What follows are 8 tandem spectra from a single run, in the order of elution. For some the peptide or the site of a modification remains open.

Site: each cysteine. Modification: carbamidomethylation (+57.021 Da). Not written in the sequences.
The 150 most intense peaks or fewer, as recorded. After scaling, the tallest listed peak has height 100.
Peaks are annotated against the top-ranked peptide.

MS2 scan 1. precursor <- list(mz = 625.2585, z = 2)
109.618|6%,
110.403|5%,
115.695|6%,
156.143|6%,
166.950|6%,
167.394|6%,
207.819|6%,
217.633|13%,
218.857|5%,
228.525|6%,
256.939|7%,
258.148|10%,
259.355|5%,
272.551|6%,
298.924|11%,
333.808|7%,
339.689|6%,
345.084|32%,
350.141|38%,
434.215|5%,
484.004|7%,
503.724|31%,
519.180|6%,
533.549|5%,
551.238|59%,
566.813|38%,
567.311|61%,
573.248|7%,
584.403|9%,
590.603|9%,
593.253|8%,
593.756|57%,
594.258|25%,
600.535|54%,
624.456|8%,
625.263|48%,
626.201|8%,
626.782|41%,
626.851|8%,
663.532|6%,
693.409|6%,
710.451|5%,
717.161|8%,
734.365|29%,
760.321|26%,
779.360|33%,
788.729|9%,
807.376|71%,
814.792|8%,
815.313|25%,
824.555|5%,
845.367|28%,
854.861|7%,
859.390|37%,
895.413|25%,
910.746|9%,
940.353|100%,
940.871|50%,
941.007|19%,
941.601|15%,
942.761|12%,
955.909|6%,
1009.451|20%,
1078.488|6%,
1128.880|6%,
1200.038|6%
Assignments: 567.311: y5, 940.353: b8
Best candidate: S(ph)FAHCASVYK
Confidence: 0.60

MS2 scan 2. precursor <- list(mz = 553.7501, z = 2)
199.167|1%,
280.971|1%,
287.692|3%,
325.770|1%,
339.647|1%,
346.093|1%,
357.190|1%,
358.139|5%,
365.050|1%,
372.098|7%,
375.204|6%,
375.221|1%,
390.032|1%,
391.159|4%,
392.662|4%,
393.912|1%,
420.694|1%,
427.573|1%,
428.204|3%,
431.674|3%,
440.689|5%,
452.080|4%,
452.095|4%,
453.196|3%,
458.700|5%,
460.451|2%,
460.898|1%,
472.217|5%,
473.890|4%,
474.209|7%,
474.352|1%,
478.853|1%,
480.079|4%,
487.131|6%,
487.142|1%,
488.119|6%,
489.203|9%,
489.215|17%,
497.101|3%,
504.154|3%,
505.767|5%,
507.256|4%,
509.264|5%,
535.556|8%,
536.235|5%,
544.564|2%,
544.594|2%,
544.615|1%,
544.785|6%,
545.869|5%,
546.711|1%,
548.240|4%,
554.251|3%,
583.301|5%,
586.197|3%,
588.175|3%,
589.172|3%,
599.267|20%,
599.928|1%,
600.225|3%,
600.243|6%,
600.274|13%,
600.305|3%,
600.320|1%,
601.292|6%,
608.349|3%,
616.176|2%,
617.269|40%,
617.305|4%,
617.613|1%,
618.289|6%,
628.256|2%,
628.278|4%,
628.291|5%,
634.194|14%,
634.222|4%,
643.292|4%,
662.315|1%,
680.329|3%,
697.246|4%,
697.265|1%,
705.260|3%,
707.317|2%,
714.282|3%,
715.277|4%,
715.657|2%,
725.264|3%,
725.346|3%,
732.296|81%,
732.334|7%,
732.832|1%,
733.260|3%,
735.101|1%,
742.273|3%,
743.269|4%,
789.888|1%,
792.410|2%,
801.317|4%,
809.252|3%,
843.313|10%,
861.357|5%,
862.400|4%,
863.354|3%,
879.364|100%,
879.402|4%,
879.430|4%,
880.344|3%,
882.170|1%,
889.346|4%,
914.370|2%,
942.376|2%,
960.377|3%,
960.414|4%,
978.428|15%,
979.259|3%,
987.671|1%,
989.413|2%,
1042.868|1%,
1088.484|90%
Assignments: 357.190: b3-18, 358.139: y5-17^2+, 372.098: int QY(ph), 375.204: b3, 391.159: int FDQ, 431.674: y6-17^2+, 472.217: b4-18, 489.215: y3, 600.243: y4-17, 617.269: y4, 618.289: b5, 634.194: int FDQY(ph), 714.282: y5-18, 715.277: y5-17, 732.296: y5, 843.313: b6-18, 861.357: y6-18, 879.364: y6, 942.376: b7-18, 960.377: b7, 960.414: y7-18, 978.428: y7
Best candidate: QVFDQY(ph)VK
Confidence: 0.99
Calculated monoisotopic mass: 1105.4845 Da; Taxon: Homo sapiens

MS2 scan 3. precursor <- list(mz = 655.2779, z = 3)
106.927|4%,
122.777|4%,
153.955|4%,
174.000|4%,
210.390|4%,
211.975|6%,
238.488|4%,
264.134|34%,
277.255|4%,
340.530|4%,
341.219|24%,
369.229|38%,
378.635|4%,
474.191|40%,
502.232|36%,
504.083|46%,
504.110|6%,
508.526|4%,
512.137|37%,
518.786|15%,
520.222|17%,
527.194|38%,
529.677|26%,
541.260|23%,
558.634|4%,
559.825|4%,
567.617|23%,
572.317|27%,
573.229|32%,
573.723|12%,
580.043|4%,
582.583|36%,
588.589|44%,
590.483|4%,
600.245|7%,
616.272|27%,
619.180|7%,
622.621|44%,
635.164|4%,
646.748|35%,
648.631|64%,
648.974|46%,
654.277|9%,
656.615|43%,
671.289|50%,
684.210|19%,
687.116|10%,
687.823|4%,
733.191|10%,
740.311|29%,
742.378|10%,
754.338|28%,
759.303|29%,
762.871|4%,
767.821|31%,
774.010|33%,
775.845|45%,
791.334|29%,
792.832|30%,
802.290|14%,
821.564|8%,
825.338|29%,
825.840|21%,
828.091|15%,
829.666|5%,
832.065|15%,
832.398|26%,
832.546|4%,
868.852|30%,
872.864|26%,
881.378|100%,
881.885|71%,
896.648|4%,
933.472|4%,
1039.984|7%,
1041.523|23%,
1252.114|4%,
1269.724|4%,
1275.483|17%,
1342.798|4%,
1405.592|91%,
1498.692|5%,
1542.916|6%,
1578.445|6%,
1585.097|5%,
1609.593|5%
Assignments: 573.229: y10^2+, 622.621: p-98^3+, 646.748: y11^2+, 687.823: b13-18^2+, 754.338: b14^2+, 775.845: y14-98^2+, 832.398: y15-98^2+, 872.864: y15-17^2+, 881.378: y15^2+, 881.885: y15^2+ 13C, 1275.483: y11-17, 1405.592: y12
Best candidate: AMLDQLM(ox)GTSRDGDTT(ph)R
Confidence: 0.40
Could also be: AMLDQLM(ox)GTSRDGDT(ph)TR (confidence 0.25); AMLDQLM(ox)GTS(ph)RDGDTTR (confidence 0.15); AMLDQLM(ox)GT(ph)SRDGDTTR (confidence 0.05)
The peaks do not settle the modification site.
Taxon: Homo sapiens

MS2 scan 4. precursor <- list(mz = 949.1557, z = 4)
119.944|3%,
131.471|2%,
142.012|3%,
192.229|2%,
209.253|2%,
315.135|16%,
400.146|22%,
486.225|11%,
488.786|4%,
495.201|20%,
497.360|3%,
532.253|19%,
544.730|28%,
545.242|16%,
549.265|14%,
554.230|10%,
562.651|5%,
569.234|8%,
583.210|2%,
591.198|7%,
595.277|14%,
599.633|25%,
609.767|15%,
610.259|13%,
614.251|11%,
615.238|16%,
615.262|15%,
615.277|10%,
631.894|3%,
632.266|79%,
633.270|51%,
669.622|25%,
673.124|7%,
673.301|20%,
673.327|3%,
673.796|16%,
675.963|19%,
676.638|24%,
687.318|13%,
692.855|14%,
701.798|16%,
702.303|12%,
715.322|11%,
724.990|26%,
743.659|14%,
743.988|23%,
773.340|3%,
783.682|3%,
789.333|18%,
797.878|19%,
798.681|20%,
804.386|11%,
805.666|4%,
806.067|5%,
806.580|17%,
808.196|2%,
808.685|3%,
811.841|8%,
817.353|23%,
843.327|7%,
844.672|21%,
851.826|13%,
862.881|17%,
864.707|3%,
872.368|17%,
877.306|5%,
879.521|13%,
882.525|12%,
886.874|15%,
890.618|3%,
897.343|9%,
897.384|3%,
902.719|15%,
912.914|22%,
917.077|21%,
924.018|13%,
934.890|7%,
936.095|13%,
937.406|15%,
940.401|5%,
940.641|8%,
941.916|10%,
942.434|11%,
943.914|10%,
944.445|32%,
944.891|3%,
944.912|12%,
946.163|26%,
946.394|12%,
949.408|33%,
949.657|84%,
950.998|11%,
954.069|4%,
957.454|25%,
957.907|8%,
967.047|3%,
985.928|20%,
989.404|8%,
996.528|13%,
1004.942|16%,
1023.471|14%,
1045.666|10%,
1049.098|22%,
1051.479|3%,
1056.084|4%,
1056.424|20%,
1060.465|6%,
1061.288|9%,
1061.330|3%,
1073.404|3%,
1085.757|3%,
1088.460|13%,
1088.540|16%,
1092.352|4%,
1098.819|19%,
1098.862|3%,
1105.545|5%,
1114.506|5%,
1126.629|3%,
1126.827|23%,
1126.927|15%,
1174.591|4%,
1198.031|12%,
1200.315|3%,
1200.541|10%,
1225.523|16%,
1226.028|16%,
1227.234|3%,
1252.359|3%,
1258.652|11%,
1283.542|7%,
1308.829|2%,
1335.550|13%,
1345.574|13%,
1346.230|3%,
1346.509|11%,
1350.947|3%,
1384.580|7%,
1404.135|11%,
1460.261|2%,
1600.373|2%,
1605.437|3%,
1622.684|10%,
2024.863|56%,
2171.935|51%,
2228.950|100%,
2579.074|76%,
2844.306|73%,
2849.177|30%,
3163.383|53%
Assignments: 400.146: b5-17, 614.251: b7-18, 615.238: b7-17, 632.266: b7, 633.270: b7 13C, 743.659: y21^3+, 743.988: y21^3+ 13C, 843.327: b9-17, 879.521: y8, 902.719: y25^3+, 944.912: p-17^4+, 989.404: b10, 1088.460: b11, 1345.574: b13, 1384.580: b14-18, 1622.684: b16, 2024.863: y19, 2171.935: y20, 2228.950: y21
Best candidate: QGSGSSQPMEVQEGYGFGSGDDPY(ph)SSAEPHVSGVKR
Confidence: 0.45
Could also be: QGSGSSQPMEVQEGY(ph)GFGSGDDPYSSAEPHVSGVKR (confidence 0.15)
The peaks do not settle the modification site.

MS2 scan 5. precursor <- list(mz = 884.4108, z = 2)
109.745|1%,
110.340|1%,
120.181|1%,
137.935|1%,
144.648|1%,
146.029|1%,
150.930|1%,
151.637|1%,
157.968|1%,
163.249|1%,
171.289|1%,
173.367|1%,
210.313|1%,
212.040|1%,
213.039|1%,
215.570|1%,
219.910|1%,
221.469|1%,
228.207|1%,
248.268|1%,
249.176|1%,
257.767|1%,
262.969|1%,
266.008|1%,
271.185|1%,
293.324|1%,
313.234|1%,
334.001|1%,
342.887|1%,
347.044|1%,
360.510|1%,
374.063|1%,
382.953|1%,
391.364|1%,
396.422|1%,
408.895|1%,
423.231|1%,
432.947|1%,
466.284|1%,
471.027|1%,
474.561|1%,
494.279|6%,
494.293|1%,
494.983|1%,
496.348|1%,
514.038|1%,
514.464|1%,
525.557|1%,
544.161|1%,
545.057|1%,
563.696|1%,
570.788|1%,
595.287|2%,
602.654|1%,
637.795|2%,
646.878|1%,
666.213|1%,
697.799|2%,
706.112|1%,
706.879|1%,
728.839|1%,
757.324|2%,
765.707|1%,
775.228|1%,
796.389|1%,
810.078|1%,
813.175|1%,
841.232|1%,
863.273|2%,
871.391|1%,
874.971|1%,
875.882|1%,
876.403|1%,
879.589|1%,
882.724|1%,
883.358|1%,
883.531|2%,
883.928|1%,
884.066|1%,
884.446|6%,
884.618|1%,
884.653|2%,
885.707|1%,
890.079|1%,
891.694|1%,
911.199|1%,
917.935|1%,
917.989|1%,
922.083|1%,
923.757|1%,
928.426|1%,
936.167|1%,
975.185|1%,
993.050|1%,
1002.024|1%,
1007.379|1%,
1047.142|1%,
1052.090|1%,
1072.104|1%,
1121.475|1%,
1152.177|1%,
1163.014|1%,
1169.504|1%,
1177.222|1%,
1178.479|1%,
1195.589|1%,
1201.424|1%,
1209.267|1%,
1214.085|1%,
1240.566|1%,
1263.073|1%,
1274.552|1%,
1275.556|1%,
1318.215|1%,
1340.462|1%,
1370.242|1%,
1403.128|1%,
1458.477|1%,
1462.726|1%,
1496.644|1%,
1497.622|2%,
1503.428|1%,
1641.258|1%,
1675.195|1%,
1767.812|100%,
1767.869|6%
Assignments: 494.279: b5, 697.799: y11-17^2+, 875.882: p-17^2+, 1007.379: y7, 1274.552: y10, 1275.556: y10 13C, 1496.644: b13, 1767.812: p
Best candidate: ALATHPGISFY(ph)EEPR
Confidence: 0.35
Could also be: ALATHPGIS(ph)FYEEPR (confidence 0.25)
The peaks do not settle the modification site.

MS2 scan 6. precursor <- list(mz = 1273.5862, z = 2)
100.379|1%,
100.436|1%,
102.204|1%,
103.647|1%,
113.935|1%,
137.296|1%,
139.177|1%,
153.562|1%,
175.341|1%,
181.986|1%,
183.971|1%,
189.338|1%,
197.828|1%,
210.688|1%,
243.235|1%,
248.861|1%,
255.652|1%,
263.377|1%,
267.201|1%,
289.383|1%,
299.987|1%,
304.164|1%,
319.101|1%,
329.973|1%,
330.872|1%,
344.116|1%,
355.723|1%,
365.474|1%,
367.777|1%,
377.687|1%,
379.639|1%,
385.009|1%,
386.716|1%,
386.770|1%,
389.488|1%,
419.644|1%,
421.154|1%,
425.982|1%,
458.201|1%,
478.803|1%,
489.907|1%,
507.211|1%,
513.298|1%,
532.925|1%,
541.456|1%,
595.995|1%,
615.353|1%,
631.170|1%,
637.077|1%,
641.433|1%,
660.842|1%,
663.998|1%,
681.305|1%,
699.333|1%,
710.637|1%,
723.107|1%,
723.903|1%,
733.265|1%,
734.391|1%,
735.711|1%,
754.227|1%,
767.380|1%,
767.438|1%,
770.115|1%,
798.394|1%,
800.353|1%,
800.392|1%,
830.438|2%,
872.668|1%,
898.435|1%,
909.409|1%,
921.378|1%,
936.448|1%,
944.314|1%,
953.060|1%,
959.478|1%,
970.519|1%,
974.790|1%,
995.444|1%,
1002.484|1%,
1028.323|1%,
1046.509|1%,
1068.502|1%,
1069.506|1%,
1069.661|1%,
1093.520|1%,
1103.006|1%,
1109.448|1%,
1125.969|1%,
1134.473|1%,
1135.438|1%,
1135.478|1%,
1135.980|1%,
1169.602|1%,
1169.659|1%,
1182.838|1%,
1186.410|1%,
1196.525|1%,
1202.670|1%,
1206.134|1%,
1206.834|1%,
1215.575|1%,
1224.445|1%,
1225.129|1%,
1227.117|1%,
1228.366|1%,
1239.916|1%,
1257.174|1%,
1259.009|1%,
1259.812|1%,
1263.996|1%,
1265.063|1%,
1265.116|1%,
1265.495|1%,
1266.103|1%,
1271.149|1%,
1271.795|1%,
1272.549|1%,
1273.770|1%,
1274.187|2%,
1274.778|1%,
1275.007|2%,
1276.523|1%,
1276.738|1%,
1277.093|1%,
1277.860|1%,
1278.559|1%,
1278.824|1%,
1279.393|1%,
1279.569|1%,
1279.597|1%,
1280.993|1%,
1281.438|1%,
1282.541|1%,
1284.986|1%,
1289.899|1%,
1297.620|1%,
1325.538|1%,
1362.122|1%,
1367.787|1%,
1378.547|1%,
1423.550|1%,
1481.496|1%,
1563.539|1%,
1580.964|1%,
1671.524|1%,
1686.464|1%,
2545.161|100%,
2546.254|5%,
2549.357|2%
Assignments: 304.164: y2, 830.438: y7, 936.448: b11-17, 959.478: y8, 1068.502: b12, 1093.520: y20-18^2+, 1169.602: y10, 1265.063: p-17^2+, 1279.597: b14-98
Best candidate: DGAVNGPSVVGDQT(ph)PIEPQTSIER
Confidence: 0.45
Could also be: DGAVNGPS(ph)VVGDQTPIEPQTSIER (confidence 0.10)
The peaks do not settle the modification site.

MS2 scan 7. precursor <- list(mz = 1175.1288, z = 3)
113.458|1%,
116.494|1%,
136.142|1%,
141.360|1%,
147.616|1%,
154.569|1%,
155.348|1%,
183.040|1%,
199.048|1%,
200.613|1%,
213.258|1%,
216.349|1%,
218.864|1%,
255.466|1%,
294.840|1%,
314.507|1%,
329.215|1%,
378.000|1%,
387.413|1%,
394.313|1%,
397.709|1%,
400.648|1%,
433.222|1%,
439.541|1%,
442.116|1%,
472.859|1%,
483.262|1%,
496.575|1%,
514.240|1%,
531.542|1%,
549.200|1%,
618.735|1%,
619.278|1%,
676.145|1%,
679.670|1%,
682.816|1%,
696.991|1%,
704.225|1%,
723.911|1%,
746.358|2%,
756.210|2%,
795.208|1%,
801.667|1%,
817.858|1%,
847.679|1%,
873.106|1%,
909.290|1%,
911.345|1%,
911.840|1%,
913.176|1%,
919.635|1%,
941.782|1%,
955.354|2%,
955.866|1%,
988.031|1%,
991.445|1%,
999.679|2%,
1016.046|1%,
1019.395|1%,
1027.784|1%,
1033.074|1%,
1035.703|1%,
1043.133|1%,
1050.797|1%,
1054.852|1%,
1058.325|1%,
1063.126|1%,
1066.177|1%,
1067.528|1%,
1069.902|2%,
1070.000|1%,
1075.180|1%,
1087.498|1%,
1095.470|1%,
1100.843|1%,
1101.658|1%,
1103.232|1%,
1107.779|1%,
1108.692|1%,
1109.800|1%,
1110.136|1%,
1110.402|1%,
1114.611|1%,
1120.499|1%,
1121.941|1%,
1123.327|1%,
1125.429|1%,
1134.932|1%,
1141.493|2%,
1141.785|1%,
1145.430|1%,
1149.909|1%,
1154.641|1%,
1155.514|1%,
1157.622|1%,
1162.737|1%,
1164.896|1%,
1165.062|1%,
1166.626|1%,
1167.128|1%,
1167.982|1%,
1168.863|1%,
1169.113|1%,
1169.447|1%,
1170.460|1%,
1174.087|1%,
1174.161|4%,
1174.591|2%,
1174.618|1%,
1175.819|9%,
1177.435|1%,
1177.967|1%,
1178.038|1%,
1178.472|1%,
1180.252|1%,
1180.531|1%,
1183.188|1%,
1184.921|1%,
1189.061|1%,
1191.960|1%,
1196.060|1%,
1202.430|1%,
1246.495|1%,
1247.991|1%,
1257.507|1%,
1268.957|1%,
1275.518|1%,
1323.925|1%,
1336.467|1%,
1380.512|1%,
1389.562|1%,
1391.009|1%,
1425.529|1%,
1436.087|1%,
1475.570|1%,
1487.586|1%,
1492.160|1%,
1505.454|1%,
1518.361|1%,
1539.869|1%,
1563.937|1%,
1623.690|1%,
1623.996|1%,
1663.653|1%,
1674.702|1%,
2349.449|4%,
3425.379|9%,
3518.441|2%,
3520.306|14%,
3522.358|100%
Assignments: no assignments
Best candidate: no confident match

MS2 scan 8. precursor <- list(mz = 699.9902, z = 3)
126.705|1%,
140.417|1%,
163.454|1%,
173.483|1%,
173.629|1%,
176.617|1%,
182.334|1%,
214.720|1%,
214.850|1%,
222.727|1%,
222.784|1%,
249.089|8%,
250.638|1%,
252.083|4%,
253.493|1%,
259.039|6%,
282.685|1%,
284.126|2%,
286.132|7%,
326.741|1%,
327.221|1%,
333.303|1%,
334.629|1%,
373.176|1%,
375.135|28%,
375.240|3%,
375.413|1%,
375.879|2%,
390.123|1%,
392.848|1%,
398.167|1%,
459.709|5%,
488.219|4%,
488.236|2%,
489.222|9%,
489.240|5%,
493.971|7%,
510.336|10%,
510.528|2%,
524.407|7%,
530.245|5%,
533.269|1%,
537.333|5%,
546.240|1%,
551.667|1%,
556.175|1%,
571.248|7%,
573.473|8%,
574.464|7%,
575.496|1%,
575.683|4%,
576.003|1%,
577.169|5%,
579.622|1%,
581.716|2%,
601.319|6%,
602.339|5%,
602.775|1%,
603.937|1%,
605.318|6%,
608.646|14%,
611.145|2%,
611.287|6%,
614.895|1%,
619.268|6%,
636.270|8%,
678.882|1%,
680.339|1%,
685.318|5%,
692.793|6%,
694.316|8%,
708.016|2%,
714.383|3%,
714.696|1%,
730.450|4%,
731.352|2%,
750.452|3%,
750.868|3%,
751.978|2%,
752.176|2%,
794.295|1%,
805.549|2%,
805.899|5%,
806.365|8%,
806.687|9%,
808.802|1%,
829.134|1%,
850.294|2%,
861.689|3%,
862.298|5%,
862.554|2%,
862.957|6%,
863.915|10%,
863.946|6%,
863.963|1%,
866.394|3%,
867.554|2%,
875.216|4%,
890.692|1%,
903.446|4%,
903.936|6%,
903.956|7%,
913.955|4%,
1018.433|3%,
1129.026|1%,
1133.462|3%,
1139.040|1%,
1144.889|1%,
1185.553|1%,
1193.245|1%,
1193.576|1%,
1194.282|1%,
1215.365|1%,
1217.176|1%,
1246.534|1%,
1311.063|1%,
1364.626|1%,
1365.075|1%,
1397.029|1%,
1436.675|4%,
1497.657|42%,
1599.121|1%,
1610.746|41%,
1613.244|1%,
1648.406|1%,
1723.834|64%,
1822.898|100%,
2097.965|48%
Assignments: 375.135: b3, 488.219: b4, 611.287: b11-17^2+, 692.793: y11^2+, 694.316: p-17^3+, 714.383: b6, 903.446: y15-17^2+, 1018.433: y8, 1133.462: y9, 1497.657: y12, 1610.746: y13, 1723.834: y14, 1822.898: y15, 2097.965: p
Best candidate: DCVLIINHDTGEY(ph)VLEK
Confidence: 0.90
Calculated monoisotopic mass: 2096.9490 Da; Taxon: Homo sapiens

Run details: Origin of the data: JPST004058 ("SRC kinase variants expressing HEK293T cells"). Taxon: Homo sapiens. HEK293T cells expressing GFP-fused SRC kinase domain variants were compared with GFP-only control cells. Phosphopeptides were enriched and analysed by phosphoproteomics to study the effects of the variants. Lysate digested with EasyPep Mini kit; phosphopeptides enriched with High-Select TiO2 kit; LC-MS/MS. The sample: strain: HEK293T; material: cell lysate; extract: TiO2 phosphopeptide enrichment. Digestion enzyme: trypsin.